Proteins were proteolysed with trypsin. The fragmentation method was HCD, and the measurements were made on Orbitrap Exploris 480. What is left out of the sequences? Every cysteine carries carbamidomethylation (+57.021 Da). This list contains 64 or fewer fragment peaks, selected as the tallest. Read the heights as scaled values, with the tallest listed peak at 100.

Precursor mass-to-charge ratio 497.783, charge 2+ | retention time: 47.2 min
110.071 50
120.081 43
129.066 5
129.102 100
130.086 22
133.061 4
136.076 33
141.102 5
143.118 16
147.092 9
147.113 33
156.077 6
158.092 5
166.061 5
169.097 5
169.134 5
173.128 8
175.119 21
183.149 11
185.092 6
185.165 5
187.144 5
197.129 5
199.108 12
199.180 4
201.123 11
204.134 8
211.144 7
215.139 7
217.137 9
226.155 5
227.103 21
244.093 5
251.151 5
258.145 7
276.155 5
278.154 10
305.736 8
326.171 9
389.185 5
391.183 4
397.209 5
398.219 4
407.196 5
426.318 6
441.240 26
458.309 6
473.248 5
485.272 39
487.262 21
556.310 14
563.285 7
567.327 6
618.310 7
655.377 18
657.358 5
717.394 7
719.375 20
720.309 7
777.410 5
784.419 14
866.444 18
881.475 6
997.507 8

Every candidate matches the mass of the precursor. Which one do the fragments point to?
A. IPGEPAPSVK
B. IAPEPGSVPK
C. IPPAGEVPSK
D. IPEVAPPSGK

Candidate D, IPEVAPPSGK. Tally of matched b and y ions: 7 for A, 3 for B, 5 for C and 9 for D.

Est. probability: 0.99
Assigned peaks: 129.10: y1-H2O; 485.27: y5; 147.11: y1; 441.24: y9^2+; 130.09: y1-NH3; 655.38: y7; 556.31: y6; 784.42: y8; 183.15: a2; 326.17: internal PEV; 204.13: y2; 211.14: b2; 881.48: y9; 397.21: internal PEVA
Likely interfering peptide: KFGVGVEMK (2+, m/z 497.77): 278.15: y2; 407.20: y3; 563.29: y5; 717.39: b7; 719.38: y7; 866.44: y8